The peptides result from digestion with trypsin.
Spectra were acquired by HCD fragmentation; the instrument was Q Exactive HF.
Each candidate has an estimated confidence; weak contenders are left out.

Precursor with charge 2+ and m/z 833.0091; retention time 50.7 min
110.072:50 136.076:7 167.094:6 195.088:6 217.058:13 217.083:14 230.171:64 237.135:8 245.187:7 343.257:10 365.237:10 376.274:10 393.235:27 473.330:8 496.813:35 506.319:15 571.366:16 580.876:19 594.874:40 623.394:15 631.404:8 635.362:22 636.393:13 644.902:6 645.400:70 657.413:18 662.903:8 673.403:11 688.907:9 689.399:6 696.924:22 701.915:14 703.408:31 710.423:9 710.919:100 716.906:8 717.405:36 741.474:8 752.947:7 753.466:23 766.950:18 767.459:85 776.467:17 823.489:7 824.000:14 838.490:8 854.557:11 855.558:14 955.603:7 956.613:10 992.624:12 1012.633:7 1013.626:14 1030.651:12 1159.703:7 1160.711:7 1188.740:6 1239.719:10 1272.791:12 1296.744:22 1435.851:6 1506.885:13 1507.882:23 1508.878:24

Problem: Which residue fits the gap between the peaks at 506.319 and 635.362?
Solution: With a residue mass of 129.043, glutamate (E) matches the gap of 129.043.

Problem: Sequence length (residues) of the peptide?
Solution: Number of residues: 10.

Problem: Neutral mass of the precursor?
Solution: (m/z − 1.00728) × 2 = 1664.004 Da.

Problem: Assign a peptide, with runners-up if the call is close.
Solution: [+229.1629]-YLEK[+229.1629]PVTMLL (prob. 0.99)

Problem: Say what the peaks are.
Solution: 710.919 b8++, 767.459 b9++, 645.400 b7++, 230.171 whole tag, 594.874 b6++, 393.235 b1, 635.362 b3, 506.319 b2, 824.000 p-H2O++, 701.915 b8-H2O++, 1013.626 y7-NH3, 636.393 b7-H2O++, 992.624 b4, 1030.651 y7, 1272.791 y9, 673.403 y6, 365.237 a1, 245.187 y2, 136.076 immonium Y, 1160.711 y8 isotope, 1012.633 y7-H2O, 1159.703 y8, 1188.740 b6

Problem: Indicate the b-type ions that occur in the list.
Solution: b1, b2, b3, b4, b6, b7, b8 and b9.